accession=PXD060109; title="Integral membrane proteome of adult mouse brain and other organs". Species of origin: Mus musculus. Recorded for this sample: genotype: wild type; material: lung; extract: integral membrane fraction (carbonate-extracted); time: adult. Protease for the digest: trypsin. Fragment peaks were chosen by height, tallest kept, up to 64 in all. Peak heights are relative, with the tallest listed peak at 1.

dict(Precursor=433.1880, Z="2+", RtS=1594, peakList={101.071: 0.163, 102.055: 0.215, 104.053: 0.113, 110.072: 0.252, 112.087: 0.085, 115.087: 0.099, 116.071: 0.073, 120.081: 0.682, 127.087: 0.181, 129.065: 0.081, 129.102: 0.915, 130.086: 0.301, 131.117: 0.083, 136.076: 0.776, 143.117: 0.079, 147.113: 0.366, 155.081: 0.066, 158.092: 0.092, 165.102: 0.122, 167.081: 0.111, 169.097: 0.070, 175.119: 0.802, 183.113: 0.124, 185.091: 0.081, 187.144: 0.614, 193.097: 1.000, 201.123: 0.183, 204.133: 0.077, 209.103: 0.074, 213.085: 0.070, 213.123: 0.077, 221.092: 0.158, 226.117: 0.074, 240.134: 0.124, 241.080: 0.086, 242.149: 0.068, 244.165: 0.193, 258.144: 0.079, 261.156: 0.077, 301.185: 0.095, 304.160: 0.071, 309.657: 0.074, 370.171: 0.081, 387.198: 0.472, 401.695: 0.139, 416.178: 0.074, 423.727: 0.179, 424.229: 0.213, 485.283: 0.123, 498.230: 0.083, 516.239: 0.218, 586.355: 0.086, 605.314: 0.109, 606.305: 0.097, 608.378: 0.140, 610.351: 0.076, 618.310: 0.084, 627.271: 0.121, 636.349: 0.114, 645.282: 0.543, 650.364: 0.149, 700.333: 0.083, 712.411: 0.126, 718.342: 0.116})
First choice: GYEEPDR [strong]
Mods: none | Theoretical neutral mass: 864.3614 Da | Intensity explained: 37% | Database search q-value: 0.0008 | Order not fixed by the main ion series: G1-Y2, P5-D6
Ions assigned: 102.055 E immonium; 112.087 R-NH3 immonium; 136.076 Y immonium; 158.092 y1-NH3; 175.119 y1; 193.097 a2; 221.092 b2; 370.171 y3-NH3; 387.198 y3; 498.230 y4-H2O; 516.239 y4; 627.271 y5-H2O; 645.282 y5